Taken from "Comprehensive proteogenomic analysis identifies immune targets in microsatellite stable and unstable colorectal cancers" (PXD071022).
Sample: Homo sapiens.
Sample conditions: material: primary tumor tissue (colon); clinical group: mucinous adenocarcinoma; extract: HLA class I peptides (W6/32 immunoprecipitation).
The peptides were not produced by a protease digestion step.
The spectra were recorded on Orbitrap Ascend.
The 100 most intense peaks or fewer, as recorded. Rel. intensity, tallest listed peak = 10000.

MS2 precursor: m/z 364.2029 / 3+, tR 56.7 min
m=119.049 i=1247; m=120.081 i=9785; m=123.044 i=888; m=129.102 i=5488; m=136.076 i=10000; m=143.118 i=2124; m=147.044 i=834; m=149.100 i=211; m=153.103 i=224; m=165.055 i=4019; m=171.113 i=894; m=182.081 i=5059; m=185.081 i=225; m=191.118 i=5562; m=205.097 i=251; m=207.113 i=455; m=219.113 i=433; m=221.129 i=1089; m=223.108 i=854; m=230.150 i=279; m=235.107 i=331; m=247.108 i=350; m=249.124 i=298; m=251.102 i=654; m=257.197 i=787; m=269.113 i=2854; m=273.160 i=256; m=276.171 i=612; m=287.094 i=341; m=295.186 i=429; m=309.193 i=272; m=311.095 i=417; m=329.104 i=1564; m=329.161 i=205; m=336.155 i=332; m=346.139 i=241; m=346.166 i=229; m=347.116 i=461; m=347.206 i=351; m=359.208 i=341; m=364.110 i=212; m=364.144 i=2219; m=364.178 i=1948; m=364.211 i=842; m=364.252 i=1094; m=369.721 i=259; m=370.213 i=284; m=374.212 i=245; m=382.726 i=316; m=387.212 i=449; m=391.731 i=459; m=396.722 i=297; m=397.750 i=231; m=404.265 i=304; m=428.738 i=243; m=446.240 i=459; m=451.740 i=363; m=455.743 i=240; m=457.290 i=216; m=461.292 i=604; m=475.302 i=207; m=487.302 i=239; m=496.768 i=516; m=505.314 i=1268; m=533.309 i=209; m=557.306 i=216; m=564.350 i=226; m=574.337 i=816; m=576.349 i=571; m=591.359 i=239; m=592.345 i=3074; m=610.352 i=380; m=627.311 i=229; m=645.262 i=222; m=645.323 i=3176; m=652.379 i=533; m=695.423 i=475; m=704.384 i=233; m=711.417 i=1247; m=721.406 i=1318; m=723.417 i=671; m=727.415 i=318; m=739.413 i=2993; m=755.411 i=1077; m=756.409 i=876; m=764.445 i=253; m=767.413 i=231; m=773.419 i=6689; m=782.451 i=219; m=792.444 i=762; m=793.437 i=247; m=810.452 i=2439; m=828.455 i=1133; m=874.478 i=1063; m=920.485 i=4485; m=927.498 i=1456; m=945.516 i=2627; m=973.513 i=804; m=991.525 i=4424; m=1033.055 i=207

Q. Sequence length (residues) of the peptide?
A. It has 9 residues.

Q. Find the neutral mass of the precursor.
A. In daltons, 1089.587, from (m/z − 1.00728) × 3.

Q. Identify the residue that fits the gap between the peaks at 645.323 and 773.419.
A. The step is 128.096; lysine (K) has residue mass 128.095 and matches it.

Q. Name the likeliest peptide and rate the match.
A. VAFKKTFSY, very strong, 99%

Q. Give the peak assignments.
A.
* 120.08 = immonium F
* 136.08 = immonium Y
* 143.12 = a2
* 153.10 = b2-H2O
* 171.11 = b2
* 182.08 = y1
* 191.12 = AF-CO internal
* 207.11 = FS-CO internal
* 219.11 = AF internal
* 221.13 = TF-CO internal
* 230.15 = KT internal
* 235.11 = FS internal
* 249.12 = TF internal
* 251.10 = y2-H2O
* 257.20 = KK internal
* 269.11 = y2
* 276.17 = FK internal
* 336.16 = TFS internal
* 347.21 = AFK internal
* 387.21 = y6^2+
* 404.27 = FKK internal
* 451.74 = y7-H2O^2+
* 475.30 = AFKK internal
* 505.31 = FKKT internal
* 627.31 = y5-H2O
* 645.32 = y5
* 755.41 = y6-H2O
* 756.41 = y6-H2O M+1
* 773.42 = y6
* 920.49 = y7
* 973.51 = y8-H2O
* 991.53 = y8

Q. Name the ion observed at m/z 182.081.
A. That peak, m/z 182.081, is y1: the last residue (Y), charge 1+.

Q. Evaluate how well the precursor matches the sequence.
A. Taking 364.2026 as the calculated m/z, the error equals +0.9 ppm.

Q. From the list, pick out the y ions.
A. y1, y2, y5, y6, y7 and y8.

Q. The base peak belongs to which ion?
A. m/z 136.076 is assigned as immonium Y, that is, the immonium ion of tyrosine.